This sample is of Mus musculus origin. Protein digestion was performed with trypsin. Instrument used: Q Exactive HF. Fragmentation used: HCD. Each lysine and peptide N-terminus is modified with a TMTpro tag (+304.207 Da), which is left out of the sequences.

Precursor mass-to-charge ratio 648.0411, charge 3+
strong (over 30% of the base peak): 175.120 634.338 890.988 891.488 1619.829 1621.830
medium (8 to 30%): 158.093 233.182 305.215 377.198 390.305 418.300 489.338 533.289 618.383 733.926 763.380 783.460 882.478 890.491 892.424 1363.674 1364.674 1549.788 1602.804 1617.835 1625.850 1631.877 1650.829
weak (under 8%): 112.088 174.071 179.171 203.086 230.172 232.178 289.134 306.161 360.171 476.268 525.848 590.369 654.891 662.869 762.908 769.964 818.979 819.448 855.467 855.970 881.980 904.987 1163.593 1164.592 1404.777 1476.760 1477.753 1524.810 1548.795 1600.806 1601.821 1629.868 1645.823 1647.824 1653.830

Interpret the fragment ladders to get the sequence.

A neutral mass of 1941.101 Da follows from the precursor at m/z 648.0411 with charge 3+.

The y series is read from the C-terminus and starts from water plus a proton (19.018):
y1 175.120: +156.102 = R
y2 306.161: +131.041 = M
y3 377.198: +71.037 = A
y4 476.268: +99.070 = V
y5 533.289: +57.021 = G
y6 634.338: +101.049 = T
y7 763.380: +129.042 = E
y8 892.424: +129.044 = E
y? 1524.810: +632.386 = an unassigned stretch
Last y -> MH+ (whole peptide): 417.30 = L/I with the terminal +304.21

The b ions, taken from the N-terminus, build up from a proton (1.007):
b1 418.300: +417.293 = L/I with the terminal +304.21
b2 489.338: +71.038 = A
b3 618.383: +129.045 = E

Joining the ladders at b 618.383 and y 892.424: 432.31 = K(+304.21)

The matched sequence, LAEKEETGVAMR, has a theoretical mass of 1941.085 Da. The masses do not tell L from I, so that choice is not read from the ladders.

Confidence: 99%
Annotation:
  175.120 y1
  306.161 y2
  377.198 y3
  476.268 y4
  533.289 y5
  634.338 y6
  763.380 y7
  892.424 y8
  662.869 y9^2
  1524.810 y11
  762.908 y11^2
  418.300 b1
  489.338 b2
  618.383 b3
  525.848 b4^2
  590.369 b5^2
  654.891 b6^2
  733.926 b8^2
  783.460 b9^2
  818.979 b10^2
  158.093 y1-17
  289.134 y2-17
  360.171 y3-17
  390.305 a1
  112.088 immonium R-17
  305.215 intact tag